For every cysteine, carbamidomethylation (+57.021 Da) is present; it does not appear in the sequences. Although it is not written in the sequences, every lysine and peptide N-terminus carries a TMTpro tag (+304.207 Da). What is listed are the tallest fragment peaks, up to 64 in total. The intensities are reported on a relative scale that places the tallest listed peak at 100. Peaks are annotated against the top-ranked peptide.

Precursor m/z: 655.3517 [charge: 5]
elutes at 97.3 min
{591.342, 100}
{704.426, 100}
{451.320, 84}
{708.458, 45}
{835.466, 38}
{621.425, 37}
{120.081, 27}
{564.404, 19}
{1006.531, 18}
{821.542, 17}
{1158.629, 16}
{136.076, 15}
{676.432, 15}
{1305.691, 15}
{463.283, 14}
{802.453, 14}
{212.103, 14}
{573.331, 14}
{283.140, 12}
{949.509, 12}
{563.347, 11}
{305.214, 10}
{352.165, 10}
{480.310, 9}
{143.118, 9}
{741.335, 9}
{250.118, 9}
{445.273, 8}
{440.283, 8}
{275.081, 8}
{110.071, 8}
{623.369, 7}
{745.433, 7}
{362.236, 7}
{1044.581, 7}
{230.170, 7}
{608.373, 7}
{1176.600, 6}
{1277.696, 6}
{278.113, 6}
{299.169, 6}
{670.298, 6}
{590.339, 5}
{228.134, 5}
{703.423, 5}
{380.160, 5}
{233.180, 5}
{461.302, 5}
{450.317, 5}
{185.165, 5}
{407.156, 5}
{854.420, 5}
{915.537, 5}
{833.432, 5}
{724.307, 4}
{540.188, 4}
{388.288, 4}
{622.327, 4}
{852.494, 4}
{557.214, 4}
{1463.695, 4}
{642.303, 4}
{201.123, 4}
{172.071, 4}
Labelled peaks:
NG internal	172.071
LS internal	201.123
PN internal	212.103
GGI internal	228.134
CGG internal	275.081
PNA internal	283.140
GGIA internal	299.169
cleaved tag	305.214
b1	362.236
b2-H2O	445.273
y1	451.320
b2	463.283
PNACGG internal	557.214
a3	563.347
y2	564.404
b3-H2O	573.331
b3	591.342
y3	621.425
a4	676.432
b4	704.426
y4	708.458
y5	821.542
b5	835.466
b6	949.509
b7	1006.531
b9-H2O	1176.600
Candidate sequences:
1. GTQLMNGTSMSSPNACGGIALVLSGLK | 0.90
Mods: only the fixed ones
Monoisotopic mass: 3271.7224 Da
Intensity explained: 68%
From protein: Tripeptidyl-peptidase 2 (Tpp2, Q64560)
Taxon: Rattus norvegicus
Order not fixed by the main ion series: T8-V22

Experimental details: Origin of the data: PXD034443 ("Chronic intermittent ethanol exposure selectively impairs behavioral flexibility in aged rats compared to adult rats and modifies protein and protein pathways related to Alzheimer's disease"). Organism(s): Rattus norvegicus. Experimental condition: material: hippocampus; time: aged (70 weeks old at start); tmt mix: ethanol gavage and water gavage rats; fraction: 19. Enzyme: trypsin. Instrument | Q Exactive HF.